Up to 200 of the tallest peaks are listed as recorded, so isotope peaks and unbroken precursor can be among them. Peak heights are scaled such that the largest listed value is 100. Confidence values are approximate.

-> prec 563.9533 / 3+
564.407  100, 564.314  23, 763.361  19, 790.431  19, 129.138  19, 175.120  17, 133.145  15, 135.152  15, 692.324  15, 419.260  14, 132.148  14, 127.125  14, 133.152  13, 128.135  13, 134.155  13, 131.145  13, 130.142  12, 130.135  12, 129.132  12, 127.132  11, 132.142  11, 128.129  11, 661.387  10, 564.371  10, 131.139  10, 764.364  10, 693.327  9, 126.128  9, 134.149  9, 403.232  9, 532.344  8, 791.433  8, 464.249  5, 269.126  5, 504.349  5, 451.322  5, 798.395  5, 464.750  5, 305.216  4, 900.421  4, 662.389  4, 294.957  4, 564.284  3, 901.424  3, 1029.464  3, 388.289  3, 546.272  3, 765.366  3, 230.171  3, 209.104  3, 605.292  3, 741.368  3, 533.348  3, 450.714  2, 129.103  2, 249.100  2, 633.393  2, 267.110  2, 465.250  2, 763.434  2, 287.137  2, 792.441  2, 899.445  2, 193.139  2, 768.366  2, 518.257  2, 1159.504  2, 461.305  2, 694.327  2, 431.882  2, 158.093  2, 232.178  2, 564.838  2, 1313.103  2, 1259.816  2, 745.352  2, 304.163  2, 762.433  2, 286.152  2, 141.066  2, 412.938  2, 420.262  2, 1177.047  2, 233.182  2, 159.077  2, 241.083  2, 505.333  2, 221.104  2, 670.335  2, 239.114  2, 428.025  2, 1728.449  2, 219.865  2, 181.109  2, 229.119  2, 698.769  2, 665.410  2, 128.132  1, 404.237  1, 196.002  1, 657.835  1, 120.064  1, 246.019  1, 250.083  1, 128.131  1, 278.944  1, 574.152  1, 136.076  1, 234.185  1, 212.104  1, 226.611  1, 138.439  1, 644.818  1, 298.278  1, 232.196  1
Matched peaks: y1 (175.12), y2 (304.16), y3 (403.23), y4 (518.26), y5 (605.29), y6 (692.32), y7 (763.36), y8 (900.42), y8++ (450.71), y9 (1029.46), b1 (419.26), b2 (532.34), b3 (661.39), b4 (790.43), b5++ (464.25), y1-NH3 (158.09), y2-H2O (286.15), y2-NH3 (287.14), y7-H2O (745.35), a2 (504.35), a3 (633.39), a4 (762.43), int AS-H2O (141.07), int AS (159.08), int HA-CO (181.11), int HA (209.10), int VE (229.12), int EH-CO (239.11), int EH-H2O (249.10), int EH (267.11), intact tag (305.22), reporter ion (126.13), reporter ion (127.13), reporter ion (127.13), reporter ion (128.13), reporter ion (128.13), reporter ion (128.13), reporter ion (128.14), reporter ion (129.13), reporter ion (129.14), reporter ion (130.14), reporter ion (130.14), reporter ion (131.14), reporter ion (131.15), reporter ion (132.14), reporter ion (132.15), reporter ion (133.15), reporter ion (133.15), reporter ion (134.15), reporter ion (134.16), reporter ion (135.15), y3 13C (404.24), b1 13C (420.26), b5++ 13C (464.75), b5++ 13C2 (465.25), b2 13C (533.35), b3 13C (662.39), y6 13C (693.33), y6 13C2 (694.33), y7 13C (764.36), y7 13C2 (765.37), b4 13C (791.43), b4 13C2 (792.44), y8 13C (901.42)
Top hit: (tmtpro)-NIEEHASSDVER
Reliability: very high
Calculated mass: 1688.8290 Da
Error: +5.3 ppm
Explained intensity: 66%
Cleavages seen: 11 of 11
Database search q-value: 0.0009
Source protein: Ras-related protein Rab-8B (Rab8b, P61028)
Residues: 105-116

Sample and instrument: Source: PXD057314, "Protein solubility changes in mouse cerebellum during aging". Organism(s): Mus musculus. The study examines how protein solubility in mouse cerebellum changes with age, profiling soluble and insoluble (insolubilome) tissue fractions. Samples were pooled in one 18-plex TMT set, and each run is one basic pH reverse phase fraction of that pooled mix. Tissue fractions separated on short gels, in-gel trypsin digestion, TMT 18-plex labelling, pooling, basic pH RP offline fractionation, then nano C18 RP LC-MS/MS (90 min) on Orbitrap Exploris 480 in data-dependent HCD mode. Sample conditions: run type: fraction series; material: cerebellum; fraction: 20. Enzymatic digestion was performed using trypsin. Instrument used: Orbitrap Exploris 480. Fragmentation used: HCD.